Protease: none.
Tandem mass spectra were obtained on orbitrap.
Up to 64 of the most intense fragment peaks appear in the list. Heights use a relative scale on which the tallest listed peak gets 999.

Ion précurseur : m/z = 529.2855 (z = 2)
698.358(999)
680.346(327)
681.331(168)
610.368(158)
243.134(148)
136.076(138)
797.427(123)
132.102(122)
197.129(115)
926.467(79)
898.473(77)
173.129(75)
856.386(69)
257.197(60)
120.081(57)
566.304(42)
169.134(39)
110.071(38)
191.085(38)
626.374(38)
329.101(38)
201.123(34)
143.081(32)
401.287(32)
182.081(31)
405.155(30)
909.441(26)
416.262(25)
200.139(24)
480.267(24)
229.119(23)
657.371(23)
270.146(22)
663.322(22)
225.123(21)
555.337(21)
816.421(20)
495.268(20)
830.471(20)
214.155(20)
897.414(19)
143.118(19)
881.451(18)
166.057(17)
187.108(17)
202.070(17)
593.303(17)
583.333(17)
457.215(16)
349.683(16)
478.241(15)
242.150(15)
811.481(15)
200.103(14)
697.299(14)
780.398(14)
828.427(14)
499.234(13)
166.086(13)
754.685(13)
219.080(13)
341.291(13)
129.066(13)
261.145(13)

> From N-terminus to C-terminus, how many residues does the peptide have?
9 residues in total.

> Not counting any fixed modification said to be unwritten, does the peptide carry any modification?
None.

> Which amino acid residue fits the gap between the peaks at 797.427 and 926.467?
The gap equals 129.040 and corresponds to glutamate (E), which has a residue mass of 129.043.

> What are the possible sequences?
QLRNADVEL, probability 0.99

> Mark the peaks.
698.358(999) b6
680.346(327) b6-H2O
681.331(168) b6-NH3
610.368(158) unknown
243.134(148) y2-H2O
136.076(138) unknown
797.427(123) b7
132.102(122) y1
197.129(115) unknown
926.467(79) b8
898.473(77) a8
173.129(75) unknown
856.386(69) unknown
257.197(60) unknown
120.081(57) unknown
566.304(42) b5-NH3
169.134(39) unknown
110.071(38) unknown
191.085(38) unknown
626.374(38) unknown
329.101(38) unknown
201.123(34) int(VE-CO)
143.081(32) unknown
401.287(32) unknown
182.081(31) unknown
405.155(30) unknown
909.441(26) b8-NH3
416.262(25) unknown
200.139(24) unknown
480.267(24) unknown
229.119(23) int(VE)
657.371(23) unknown
270.146(22) unknown
663.322(22) unknown
225.123(21) b2-NH3
555.337(21) a5
816.421(20) y7
495.268(20) b4-NH3
830.471(20) unknown
214.155(20) a2
897.414(19) unknown
143.118(19) unknown
881.451(18) unknown
166.057(17) unknown
187.108(17) unknown
202.070(17) unknown
593.303(17) unknown
583.333(17) b5
457.215(16) int(RNAD)
349.683(16) b6++
478.241(15) unknown
242.150(15) b2
811.481(15) unknown
200.103(14) unknown
697.299(14) unknown
780.398(14) b7-NH3
828.427(14) unknown
499.234(13) unknown
166.086(13) unknown
754.685(13) unknown
219.080(13) unknown
341.291(13) unknown
129.066(13) unknown
261.145(13) y2

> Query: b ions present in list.
b2, b5, b6, b7 and b8.

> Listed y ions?
y1, y2 and y7.

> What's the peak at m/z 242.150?
Identity of m/z 242.150: b2 - the first 2 residues (QL), charge 1+.

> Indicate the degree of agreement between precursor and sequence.
m/z calculated: 529.2855. Resulting error: +0.1 ppm.